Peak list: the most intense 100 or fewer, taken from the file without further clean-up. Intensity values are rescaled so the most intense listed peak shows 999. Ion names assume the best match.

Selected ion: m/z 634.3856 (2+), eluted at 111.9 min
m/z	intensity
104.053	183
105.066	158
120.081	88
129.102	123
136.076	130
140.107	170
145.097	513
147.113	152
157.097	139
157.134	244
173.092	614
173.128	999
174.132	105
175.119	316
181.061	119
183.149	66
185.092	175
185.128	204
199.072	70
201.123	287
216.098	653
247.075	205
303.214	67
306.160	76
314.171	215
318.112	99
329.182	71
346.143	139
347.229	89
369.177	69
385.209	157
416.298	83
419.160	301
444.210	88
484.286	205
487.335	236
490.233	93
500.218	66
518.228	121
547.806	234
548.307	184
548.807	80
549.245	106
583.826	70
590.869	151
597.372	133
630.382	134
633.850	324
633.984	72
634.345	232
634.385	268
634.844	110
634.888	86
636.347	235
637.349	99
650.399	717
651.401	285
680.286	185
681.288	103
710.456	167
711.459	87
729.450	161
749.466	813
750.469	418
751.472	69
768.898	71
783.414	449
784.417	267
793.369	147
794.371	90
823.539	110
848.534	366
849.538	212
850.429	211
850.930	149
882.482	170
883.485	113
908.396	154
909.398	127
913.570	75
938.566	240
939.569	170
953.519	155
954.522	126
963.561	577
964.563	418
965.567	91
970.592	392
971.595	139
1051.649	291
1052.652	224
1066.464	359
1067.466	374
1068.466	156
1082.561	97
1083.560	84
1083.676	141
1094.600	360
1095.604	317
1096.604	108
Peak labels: 970.592 is y8, 634.385 is parent++, 185.092 is b2, 729.450 is y6, 147.113 is y1, 590.869 is y10++, 1083.676 is y9, 157.097 is a2, 971.595 is y8 iso1, 630.382 is y5, 129.102 is y1-H2O, 634.888 is parent++ iso1, 913.570 is y7
Shortlist:
  SPLGK[+56.0262]VK[+56.0262]EAVK	low, 40%

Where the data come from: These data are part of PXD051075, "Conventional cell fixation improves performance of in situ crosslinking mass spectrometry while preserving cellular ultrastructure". The study's record names Escherichia coli and Homo sapiens. Recorded for this sample: strain: A549; material: cells; treatment: 4% formaldehyde fixation; dose: 1 mM labeling reagent; time: 30 min labeling; medium: Ham's F-12K with 10% FBS. Digestion was done with trypsin. Run on Orbitrap Eclipse, fragmented with HCD.